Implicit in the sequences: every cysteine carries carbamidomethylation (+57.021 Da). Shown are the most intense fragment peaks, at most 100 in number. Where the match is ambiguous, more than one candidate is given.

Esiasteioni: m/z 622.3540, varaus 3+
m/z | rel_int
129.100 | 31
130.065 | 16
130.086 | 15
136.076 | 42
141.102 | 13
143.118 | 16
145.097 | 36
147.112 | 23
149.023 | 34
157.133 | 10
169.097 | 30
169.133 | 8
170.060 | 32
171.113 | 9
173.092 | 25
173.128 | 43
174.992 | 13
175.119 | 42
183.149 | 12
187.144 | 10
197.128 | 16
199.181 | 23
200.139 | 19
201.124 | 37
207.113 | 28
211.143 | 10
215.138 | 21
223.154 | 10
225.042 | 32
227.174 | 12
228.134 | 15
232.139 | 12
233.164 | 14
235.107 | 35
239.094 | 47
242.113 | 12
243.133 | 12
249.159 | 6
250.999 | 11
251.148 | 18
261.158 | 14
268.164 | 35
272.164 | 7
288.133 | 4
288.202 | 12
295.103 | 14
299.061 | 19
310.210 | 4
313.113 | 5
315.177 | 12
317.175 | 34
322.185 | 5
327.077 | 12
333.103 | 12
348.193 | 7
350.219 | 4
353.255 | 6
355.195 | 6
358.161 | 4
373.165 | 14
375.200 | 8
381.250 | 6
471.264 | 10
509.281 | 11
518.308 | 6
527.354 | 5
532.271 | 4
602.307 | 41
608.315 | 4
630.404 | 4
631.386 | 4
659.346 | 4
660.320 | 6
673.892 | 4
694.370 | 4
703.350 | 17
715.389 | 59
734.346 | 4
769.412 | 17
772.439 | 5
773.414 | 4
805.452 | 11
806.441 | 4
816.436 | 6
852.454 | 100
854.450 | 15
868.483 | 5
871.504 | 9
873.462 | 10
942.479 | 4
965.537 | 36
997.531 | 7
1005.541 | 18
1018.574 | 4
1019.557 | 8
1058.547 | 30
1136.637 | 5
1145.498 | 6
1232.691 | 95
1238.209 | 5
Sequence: TASFLLPAVIHIMAQPR, 99%
Modifications: none; Calculated monoisotopic mass: 1864.0393 Da; Intensity explained: 30%; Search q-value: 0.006; Protein: RNA helicase (A0A3Q0KCI5); Position in protein: 140-156; Organism: Schistosoma mansoni; Measured neutral mass: 1864.040 Da; Order not shown by the fragments: T1-A2, S3-L6, P7-V9, A14-P16
Fragment annotation: 175.119 -> y1, 471.264 -> y4, 602.307 -> y5, 715.389 -> y6, 852.454 -> y7, 965.537 -> y8, 1232.691 -> y11, 173.092 -> b2, 242.113 -> b3-H2O, 145.097 -> a2, 268.164 -> internal PAV, 348.193 -> internal SFL, 350.219 -> internal VIH, 381.250 -> internal LPAV, 518.308 -> internal PAVIH

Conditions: organism=Schistosoma mansoni. The sample: material: male head; time: adult, 45 days after mouse infection; sex: male. The protein sample was treated with trypsin for digestion.